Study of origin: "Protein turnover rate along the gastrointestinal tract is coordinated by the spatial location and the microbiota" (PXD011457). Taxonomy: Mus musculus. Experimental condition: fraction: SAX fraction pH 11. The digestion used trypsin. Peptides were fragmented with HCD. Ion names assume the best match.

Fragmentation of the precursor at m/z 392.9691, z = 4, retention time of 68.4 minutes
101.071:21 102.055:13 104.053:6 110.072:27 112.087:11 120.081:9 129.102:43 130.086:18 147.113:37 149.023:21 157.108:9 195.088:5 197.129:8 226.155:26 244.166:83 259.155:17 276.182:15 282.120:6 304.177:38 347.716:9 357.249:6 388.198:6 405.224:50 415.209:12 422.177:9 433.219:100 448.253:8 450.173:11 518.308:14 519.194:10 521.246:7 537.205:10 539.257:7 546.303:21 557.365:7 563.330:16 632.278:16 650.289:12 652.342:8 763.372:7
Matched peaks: 147.113 [y1 +K], 244.166 [y2 +P], 357.249 [y3 +L], 557.365 [y5 +SL], 347.716 [y6++ +H], 448.253 [y9++ +GSG], 304.177 [b2 +RF], 433.219 [b3 +E], 546.303 [b4 +L], 129.102 [y1-H2O], 130.086 [y1-NH3], 226.155 [y2-H2O], 415.209 [b3-H2O], 276.182 [a2], 405.224 [a3], 518.308 [a4], 195.088 [GH internal], 282.120 [SGH internal], 101.071 [imm. Q], 102.055 [imm. E], 110.072 [imm. H], 112.087 [imm. R-NH3], 120.081 [imm. F]
Best candidate: RFELQGSGHSLLPK (very strong)
Modified residues: none | Theoretical neutral mass: 1567.8471 Da | Precursor error: +0.1 ppm | Backbone bonds with an ion: 9 of 13 | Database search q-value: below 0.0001 | Source protein: von Willebrand factor A domain-containing protein 8 (Vwa8, Q8CC88) | Protein's organism: Mus musculus | Measured neutral mass: 1567.847 Da | Residues whose order the peaks leave open: R1-F2, G6-G8, S10-L11